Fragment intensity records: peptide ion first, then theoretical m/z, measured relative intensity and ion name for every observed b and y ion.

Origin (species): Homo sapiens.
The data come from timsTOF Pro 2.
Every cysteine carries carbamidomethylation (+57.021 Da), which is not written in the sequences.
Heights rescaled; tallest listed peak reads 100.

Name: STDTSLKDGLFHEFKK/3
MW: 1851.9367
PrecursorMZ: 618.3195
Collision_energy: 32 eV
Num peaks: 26
304.114 52 b3
418.227 43 y6^2+
422.276 29 y3
503.279 70 y8^2+
551.319 22 y4
583.290 8 b11^2+
605.278 60 b6
624.840 45 y10^2+
681.382 49 y11^2+
688.378 30 y5
716.341 80 b13^2+
724.898 70 y12^2+
775.422 100 y13^2+
789.875 43 b14^2+
832.936 70 y14^2+
835.446 40 y6
848.400 22 b8
853.923 37 b15^2+
883.460 50 y15^2+
905.421 24 b9
948.530 31 y7
1005.552 32 y8
1018.505 33 b10
1120.579 38 y9
1165.573 37 b11
1248.674 29 y10

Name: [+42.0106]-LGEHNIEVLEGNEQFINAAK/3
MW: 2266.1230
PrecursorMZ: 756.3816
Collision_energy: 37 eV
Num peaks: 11
403.230 12 y4
516.314 78 y5
663.382 90 y6
667.341 100 y12^2+
674.331 15 b12^2+
791.441 82 y7
920.484 41 y8
1034.526 12 y9
1047.547 25 b9
1091.548 58 y10
1220.591 33 y11

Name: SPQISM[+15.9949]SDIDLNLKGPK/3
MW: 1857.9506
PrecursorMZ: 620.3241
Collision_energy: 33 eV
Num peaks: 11
426.235 77 b4
499.306 86 y9^2+
513.267 73 b5
556.819 75 y10^2+
660.302 21 b6
717.369 100 y13^2+
747.334 65 b7
769.493 83 y7
773.911 96 y14^2+
884.520 51 y8
997.604 34 y9

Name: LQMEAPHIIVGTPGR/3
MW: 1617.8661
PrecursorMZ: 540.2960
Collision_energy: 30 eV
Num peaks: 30
242.150 16 b2
329.193 21 y3
373.190 7 b3
404.195 15 b7^2+
430.241 27 y4
460.737 12 b8^2+
475.283 19 y9^2+
487.262 97 y5
502.233 9 b4
517.279 3 b9^2+
523.809 73 y10^2+
559.327 42 y11^2+
566.813 10 b10^2+
573.270 6 b5
586.331 74 y6
623.849 21 y12^2+
670.323 12 b6
689.369 100 y13^2+
694.374 8 b13^2+
699.415 97 y7
722.884 11 b14^2+
753.398 23 y14^2+
807.382 11 b7
812.499 53 y8
920.466 11 b8
949.558 13 y9
1033.550 1 b9
1046.611 13 y10
1117.648 7 y11
1246.690 8 y12

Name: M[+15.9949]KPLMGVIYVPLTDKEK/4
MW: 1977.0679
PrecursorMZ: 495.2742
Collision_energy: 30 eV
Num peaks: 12
276.138 25 b2
415.735 61 y7^2+
486.274 37 b4
519.277 32 y4
620.325 58 y5
674.336 77 b6
733.409 72 y6
773.405 48 b7
830.462 100 y7
886.489 45 b8
929.530 32 y8
1092.594 26 y9

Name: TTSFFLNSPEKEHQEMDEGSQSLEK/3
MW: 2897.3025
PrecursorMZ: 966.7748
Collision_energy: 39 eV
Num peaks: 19
437.203 62 b4
476.271 82 y4
584.271 31 b5
697.356 71 b6
759.865 10 b13^2+
823.894 63 b14^2+
877.426 42 y8
888.415 46 b15^2+
952.421 84 y16^2+
992.453 51 y9
1044.463 100 y18^2+
1075.970 97 b18^2+
1104.481 79 b19^2+
1123.494 43 y10
1124.526 37 b10
1158.026 65 y20^2+
1231.561 60 y21^2+
1252.621 54 b11
1305.095 53 y22^2+

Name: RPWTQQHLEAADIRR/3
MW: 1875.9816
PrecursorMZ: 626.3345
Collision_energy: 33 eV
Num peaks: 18
444.304 31 y3
467.736 60 b7^2+
472.270 51 y8^2+
524.278 32 b8^2+
559.331 37 y4
588.799 100 b9^2+
624.318 44 b10^2+
659.836 35 b11^2+
669.347 30 b5
701.405 17 y6
717.350 45 b12^2+
797.405 50 b6
812.421 58 y13^2+
830.448 11 y7
860.948 57 y14^2+
934.464 52 b7
1176.591 33 b9
1433.692 8 b12

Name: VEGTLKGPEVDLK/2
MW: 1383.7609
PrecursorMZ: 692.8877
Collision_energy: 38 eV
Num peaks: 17
260.197 91 y2
375.224 34 y3
387.187 59 b4
474.292 54 y4
500.271 30 b5
603.335 32 y5
628.366 34 b6
685.388 35 b7
700.388 24 y6
757.409 100 y7
885.504 29 y8
998.588 33 y9
1010.552 19 b10
1099.636 28 y10
1125.579 20 b11
1156.657 41 y11
1285.700 24 y12

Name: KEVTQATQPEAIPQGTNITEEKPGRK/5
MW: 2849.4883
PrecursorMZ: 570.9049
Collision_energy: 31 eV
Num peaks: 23
360.235 60 y3
443.735 70 b8^2+
457.288 77 y4
458.261 77 b4
472.762 76 y8^2+
529.304 70 y9^2+
585.383 35 y5
586.320 67 b5
586.325 52 y10^2+
636.849 82 y11^2+
657.357 60 b6
665.360 100 y12^2+
697.370 73 b13^2+
714.426 72 y6
729.389 23 y13^2+
758.404 77 b7
777.915 69 y14^2+
834.457 32 y15^2+
843.468 71 y7
886.463 51 b8
944.516 48 y8
983.516 77 b9
1329.712 38 y12

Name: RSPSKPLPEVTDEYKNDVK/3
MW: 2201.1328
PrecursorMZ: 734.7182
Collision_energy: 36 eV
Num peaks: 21
244.140 38 b2
361.208 31 y3
383.732 45 b7^2+
432.259 63 b8^2+
496.780 56 b9^2+
546.314 80 b10^2+
556.320 87 b5
603.346 47 y5
718.849 81 y12^2+
718.873 56 b13^2+
766.409 54 y6
766.457 54 b7
800.404 74 b14^2+
823.917 100 y14^2+
864.452 61 b15^2+
895.452 36 y7
992.552 25 b9
1010.479 50 y8
1028.521 54 b18^2+
1210.595 51 y10
1436.738 48 b13